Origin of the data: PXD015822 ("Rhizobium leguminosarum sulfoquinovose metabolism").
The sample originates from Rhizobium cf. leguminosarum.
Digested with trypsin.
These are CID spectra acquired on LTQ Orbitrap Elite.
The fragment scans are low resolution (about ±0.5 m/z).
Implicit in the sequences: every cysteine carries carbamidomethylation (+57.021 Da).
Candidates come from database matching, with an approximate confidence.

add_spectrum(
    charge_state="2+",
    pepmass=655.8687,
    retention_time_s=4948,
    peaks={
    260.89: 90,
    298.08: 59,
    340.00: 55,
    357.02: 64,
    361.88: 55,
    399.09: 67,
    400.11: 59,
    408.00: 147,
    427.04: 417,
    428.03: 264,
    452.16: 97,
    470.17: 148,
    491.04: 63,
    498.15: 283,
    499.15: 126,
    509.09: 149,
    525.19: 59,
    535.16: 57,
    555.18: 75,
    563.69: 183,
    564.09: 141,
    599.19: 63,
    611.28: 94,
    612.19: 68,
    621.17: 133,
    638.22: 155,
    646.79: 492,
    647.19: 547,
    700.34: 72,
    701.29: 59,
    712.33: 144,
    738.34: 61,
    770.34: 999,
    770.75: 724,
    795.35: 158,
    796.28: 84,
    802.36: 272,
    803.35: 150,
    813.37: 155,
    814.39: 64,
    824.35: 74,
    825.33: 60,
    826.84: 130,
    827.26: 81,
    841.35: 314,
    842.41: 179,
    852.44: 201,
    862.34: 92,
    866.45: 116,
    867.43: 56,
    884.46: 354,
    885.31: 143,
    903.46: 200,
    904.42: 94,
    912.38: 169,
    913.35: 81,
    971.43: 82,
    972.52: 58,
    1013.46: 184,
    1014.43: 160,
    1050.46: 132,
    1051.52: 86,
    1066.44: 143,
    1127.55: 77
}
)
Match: ALITAETLASLAH [0.50] or ALITAETIASLAH [0.50]
Observed mass: 1309.723 Da
Peak labels, taking the likeliest candidate: 298.08 -> b3; 340.00 -> y3; 399.09 -> b4; 427.04 -> y4; 452.16 -> b5-H2O; 470.17 -> b5; 498.15 -> y5; 499.15 -> y5 13C; 563.69 -> y11 2+; 599.19 -> b6; 611.28 -> y6; 647.19 -> p-H2O 2+; 700.34 -> b7; 712.33 -> y7; 795.35 -> b8-H2O; 796.28 -> b8-H2O 13C; 813.37 -> b8; 814.39 -> b8 13C; 841.35 -> y8; 842.41 -> y8 13C; 866.45 -> b9-H2O; 884.46 -> b9; 885.31 -> b9 13C; 912.38 -> y9; 913.35 -> y9 13C; 971.43 -> b10; 972.52 -> b10 13C; 1013.46 -> y10; 1066.44 -> b11-H2O; 1127.55 -> a12